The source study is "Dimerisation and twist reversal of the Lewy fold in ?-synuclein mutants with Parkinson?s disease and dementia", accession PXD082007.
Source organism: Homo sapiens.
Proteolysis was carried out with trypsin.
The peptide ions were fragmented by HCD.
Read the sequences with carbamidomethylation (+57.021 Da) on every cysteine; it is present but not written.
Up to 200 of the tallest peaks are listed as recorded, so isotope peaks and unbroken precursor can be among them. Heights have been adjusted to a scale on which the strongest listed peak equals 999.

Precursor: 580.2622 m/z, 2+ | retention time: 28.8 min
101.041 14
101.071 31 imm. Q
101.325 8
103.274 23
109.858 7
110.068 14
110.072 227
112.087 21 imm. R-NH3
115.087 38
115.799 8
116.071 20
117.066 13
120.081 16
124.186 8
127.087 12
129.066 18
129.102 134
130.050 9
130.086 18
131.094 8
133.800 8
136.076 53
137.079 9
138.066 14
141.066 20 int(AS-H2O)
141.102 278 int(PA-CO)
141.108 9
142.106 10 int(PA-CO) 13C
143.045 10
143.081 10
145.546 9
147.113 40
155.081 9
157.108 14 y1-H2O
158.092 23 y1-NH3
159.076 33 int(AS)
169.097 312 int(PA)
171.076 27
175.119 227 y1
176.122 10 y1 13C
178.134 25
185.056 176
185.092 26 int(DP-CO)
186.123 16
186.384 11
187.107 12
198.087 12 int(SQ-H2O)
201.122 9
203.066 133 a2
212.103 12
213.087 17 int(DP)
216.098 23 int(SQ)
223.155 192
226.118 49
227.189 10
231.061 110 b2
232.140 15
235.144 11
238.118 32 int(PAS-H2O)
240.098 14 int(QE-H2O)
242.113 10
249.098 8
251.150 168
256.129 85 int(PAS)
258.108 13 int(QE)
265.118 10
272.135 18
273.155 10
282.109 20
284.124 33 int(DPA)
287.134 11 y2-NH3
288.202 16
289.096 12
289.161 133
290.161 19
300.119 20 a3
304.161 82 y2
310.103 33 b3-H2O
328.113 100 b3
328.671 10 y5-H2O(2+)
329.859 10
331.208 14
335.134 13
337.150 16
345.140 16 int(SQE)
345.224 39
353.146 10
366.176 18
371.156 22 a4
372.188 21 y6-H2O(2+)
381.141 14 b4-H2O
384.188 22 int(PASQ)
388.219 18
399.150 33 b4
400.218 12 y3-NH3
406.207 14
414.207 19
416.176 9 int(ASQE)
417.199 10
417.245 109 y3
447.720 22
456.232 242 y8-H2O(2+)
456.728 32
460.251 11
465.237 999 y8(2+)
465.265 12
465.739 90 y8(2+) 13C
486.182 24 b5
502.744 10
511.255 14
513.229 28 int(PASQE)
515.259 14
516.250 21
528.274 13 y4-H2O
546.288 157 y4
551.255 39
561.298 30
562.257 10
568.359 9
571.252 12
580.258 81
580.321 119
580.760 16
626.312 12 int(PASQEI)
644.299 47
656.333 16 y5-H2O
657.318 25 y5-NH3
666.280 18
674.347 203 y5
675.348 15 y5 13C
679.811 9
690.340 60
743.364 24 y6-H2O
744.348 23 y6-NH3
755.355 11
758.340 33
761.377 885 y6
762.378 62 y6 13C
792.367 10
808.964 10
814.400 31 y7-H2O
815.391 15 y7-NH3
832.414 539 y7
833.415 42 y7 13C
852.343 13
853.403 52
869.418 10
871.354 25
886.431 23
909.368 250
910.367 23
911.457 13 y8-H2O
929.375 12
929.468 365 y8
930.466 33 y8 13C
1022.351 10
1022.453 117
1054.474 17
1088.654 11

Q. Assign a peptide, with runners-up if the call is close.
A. {"DDPASQEIER": "99%"}

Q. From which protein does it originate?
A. Aconitate hydratase, mitochondrial (ACO2, Q99798), residues 75 to 84.

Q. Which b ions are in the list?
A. b2, b3, b4 and b5.